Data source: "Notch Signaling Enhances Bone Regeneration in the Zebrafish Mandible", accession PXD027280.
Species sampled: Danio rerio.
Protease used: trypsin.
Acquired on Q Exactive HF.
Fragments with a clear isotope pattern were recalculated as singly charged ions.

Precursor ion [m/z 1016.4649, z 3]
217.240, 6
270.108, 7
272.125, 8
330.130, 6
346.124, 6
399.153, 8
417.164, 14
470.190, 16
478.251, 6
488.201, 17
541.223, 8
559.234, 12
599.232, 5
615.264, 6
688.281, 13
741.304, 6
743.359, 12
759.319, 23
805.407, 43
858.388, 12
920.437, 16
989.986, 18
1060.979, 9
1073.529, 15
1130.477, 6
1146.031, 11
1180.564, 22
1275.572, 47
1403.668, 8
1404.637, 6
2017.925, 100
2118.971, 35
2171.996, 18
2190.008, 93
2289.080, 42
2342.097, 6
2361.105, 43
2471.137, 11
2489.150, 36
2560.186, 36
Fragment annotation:
- y4, 478.251
- y8, 805.407
- y9, 920.437
- y12, 1275.572
- y13, 1403.668
- y19, 2017.925
- y20, 2118.971
- y21, 2190.008
- y22, 2289.080
- y23 2+, 1180.564
- y24, 2489.150
- y25, 2560.186
- b4, 417.164
- b5, 488.201
- b6, 559.234
- b7, 688.281
- b8, 759.319
- b9, 858.388
- y21-H2O, 2171.996
- y23-H2O, 2342.097
- y24-H2O, 2471.137
- b3-H2O, 270.108
- b4-H2O, 399.153
- b5-H2O, 470.190
- b6-H2O, 541.223
- b8-H2O, 741.304
- int(EAA), 272.125
- int(EEA), 330.130
- int(SEE), 346.124
- int(PTTAED), 615.264
Proposed peptide: ASEEAAEAVATPTTAEDKPEEN(deam)GQAATETK 0.90
Modifications: deamidation on N22
Calculated mass: 3046.3738 Da
Explained intensity: 84%
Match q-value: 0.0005
Taxon: Danio rerio
Observed mass: 3046.373 Da